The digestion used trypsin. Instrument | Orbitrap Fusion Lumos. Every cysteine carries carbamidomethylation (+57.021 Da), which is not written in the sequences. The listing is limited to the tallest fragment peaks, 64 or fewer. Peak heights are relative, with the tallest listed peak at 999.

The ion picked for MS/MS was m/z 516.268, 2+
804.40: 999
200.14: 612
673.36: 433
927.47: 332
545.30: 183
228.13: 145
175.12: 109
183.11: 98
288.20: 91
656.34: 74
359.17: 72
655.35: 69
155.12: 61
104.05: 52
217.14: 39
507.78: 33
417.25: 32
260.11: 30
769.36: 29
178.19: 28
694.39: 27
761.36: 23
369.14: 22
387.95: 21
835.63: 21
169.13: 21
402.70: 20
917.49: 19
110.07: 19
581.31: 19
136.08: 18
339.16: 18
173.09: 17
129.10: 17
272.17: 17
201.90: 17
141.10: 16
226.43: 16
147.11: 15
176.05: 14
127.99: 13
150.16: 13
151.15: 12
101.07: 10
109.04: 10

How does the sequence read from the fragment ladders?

Precursor (2+) at m/z 516.268: neutral mass 1030.521 Da.

y ions, from the C-terminus, starting at water plus a proton (19.018):
y1 175.12: +156.10 = R
y2 288.20: +113.08 = L/I
y3 417.25: +129.05 = E
y4 545.30: +128.05 = Q
y5 673.36: +128.06 = Q
y6 804.40: +131.04 = M
y7 917.49: +113.09 = L/I
Difference between MH+ and the last y ion: 114.04 = N

Take a proton (1.007) as the start and read the b series from the N-terminus:
b2 228.13: +227.12 = a gap (could be A + R, or L/I + N, or Q + V, in either order)
b3 359.17: +131.04 = M

Peptide match NLMQQELR; calc. mass 1030.523 Da. The masses do not tell L from I, so that choice is not read from the ladders.

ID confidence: 99%
Peak assignments:
  101.07 Q immonium
  104.05 M immonium
  175.12 y1
  200.14 a2
  228.13 b2
  260.11 MQ internal
  288.20 y2
  359.17 b3
  402.70 y6(2+)
  417.25 y3
  545.30 y4
  655.35 y5-18
  656.34 y5-17
  673.36 y5
  804.40 y6
  917.49 y7